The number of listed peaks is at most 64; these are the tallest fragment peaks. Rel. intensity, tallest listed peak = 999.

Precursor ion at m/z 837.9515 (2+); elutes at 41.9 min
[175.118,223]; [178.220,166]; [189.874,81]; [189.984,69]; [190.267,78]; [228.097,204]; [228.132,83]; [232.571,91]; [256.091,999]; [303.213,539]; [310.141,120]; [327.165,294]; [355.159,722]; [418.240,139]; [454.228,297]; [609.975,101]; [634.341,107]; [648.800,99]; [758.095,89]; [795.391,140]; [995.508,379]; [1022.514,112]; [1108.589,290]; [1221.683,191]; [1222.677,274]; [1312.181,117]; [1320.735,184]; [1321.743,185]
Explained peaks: 175.118 = y1 +R | 303.213 = y2 +K | 418.240 = y3 +D | 795.391 = y6 +YVD | 995.508 = y8 +SL | 1108.589 = y9 +I | 1221.683 = y10 +L | 1320.735 = y11 +V | 256.091 = b2 +[Delta:H(2)C(2)]-ND | 355.159 = b3 +V | 454.228 = b4 +V | 228.097 = a2 | 327.165 = a3 | 1222.677 = y10 M+1 | 1321.743 = y11 M+1
Possible identities:
- [Delta:H(2)C(2)]-NDVVLISLYVDDKR	85%
Error: -6.2 ppm
Intensity explained: 79%
Bonds covered: 9 of 13
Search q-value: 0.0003
Species: Flavobacterium johnsoniae
Measured neutral mass: 1673.888 Da
Residues whose order the peaks leave open: N1-D2, S7-L8, Y9-D11

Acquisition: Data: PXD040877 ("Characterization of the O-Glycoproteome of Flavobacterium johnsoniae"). Species of origin: Flavobacterium johnsoniae UW101. The sample: strain: UW101; material: soluble fraction; extract: SDS-PAGE gel bands, trypsin digest. enzyme=trypsin. Acquisition was done on Orbitrap Fusion Lumos.